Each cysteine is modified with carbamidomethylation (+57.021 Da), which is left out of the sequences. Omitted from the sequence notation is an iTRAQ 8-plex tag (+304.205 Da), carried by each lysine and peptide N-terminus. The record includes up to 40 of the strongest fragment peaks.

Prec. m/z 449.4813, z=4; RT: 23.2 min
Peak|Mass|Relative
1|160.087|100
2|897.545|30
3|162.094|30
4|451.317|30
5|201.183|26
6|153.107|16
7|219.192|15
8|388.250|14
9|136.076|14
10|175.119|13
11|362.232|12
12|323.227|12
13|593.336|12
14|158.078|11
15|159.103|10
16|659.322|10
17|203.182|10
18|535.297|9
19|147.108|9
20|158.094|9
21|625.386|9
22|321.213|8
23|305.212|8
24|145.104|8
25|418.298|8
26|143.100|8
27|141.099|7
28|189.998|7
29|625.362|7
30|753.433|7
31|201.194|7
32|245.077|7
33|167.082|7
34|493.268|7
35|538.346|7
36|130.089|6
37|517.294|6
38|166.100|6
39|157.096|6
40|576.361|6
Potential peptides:
  TEM(ox)EDLMSSK, probability 45%
  TEMEDLM(ox)SSK, probability 45%
The peaks do not settle the modification site.
From protein: Myosin-9 (Myh9, Q8VDD5)
Position in protein: 1504-1513
Fragment matches under the best match: 305.212 [intact tag], 451.317 [y1], 517.294 [b2-H2O], 535.297 [b2], 538.346 [y2], 625.386 [y3]

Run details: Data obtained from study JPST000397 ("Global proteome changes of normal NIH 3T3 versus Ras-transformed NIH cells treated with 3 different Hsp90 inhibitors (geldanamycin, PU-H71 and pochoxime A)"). Taxon: Mus musculus. The sample: material: cultured fibroblast cells; time: 24 h treatment; medium: DMEM with 10% fetal bovine serum; mixed in run: normal NIH-3T3 and Ras-transformed NIH-3T3 cells treated with vehicle (DMSO), geldanamycin, PU-H71 or pochoxime A. Digestion protease: trypsin. Measurements were performed with TripleTOF 5600 as the instrument.